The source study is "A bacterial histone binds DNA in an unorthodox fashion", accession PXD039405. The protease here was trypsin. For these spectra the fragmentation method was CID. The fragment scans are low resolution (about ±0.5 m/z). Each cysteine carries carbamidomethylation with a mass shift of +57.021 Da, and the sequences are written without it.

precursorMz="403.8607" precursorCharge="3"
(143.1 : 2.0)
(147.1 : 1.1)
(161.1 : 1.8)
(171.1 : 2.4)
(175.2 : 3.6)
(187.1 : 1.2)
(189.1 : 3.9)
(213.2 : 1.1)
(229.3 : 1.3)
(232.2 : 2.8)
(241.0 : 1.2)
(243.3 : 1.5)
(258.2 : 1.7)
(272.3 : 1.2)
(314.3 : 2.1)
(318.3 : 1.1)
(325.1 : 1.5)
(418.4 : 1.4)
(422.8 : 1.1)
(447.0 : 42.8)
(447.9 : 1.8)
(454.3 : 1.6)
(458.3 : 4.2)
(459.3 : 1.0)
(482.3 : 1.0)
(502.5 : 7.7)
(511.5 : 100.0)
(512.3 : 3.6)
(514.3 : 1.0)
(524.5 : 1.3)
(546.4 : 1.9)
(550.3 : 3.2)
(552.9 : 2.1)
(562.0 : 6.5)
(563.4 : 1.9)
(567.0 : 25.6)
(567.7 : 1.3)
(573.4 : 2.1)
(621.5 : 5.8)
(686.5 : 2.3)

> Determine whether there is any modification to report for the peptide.
None.

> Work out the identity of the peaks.
175.2 is y1, 232.2 is y2, 458.3 is y4, 447.0 is y7 2+, 511.5 is y8 2+, 562.0 is y9 2+, 189.1 is b2, 552.9 is y9-H2O 2+, 171.1 is b2-H2O, 459.3 is y4 M+1

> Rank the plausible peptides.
{"STEFMRPEGR": "high"}

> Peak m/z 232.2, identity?
m/z 232.2: y2, the last 2 residues (GR), charge 1+.

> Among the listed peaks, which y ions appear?
y1, y2, y4, y7, y8 and y9.

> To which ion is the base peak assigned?
m/z: 511.5 | Ion: y8 2+ | Description: the last 8 residues (EFMRPEGR), charge 2+